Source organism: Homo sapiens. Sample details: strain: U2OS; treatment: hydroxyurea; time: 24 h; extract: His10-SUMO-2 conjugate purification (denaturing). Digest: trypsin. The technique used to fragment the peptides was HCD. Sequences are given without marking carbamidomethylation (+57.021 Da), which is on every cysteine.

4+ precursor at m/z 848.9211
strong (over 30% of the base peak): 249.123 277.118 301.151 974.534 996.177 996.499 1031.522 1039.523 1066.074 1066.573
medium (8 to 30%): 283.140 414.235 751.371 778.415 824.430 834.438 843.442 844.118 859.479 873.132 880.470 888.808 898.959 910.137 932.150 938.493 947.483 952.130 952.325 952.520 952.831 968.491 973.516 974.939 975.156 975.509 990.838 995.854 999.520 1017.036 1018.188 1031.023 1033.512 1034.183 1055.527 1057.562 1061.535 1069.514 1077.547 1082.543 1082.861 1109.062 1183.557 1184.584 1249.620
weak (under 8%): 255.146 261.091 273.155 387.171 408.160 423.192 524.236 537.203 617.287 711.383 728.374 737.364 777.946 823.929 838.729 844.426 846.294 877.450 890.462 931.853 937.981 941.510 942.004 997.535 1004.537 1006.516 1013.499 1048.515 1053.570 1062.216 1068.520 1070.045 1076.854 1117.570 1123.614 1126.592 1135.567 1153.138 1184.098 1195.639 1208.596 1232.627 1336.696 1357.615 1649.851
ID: FEMEQNLRQGVDADINGLRQVLDNLTM(+15.99)EK
Confidence: confident
Matched intensity: 35%
Cleavages seen: 17 of 28
Organism: Homo sapiens
Order taken from the database: N6-L7, R8-Q9, N16-D23, N24-L25, M27-E28
Ion assignments: 249.12 [a(2)]; 277.12 [b(2)]; 408.16 [b(3)]; 423.19 [y(3)]; 524.24 [y(4)]; 537.20 [b(4)]; 617.29 [b(10)++]; 751.37 [y(6)]; 823.93 [y(14)++]; 834.44 [y(22)+++]; 844.43 [p-H2O++++]; 880.47 [y(15)++]; 910.14 [y(24)+++]; 937.98 [y(16)++]; 941.51 [y(17)-CH4SO++]; 942.00 [y(17)-CH4SO++ 13C]; 952.83 [y(25)+++]; 973.52 [y(17)++]; 990.84 [b(26)+++]; 995.85 [y(26)+++]; 1031.02 [y(18)++]; 1039.52 [y(27)+++]; 1061.54 [y(9)-NH3]; 1082.54 [y(28)+++]; 1082.86 [b(28)+++]; 1109.06 [y(20)++]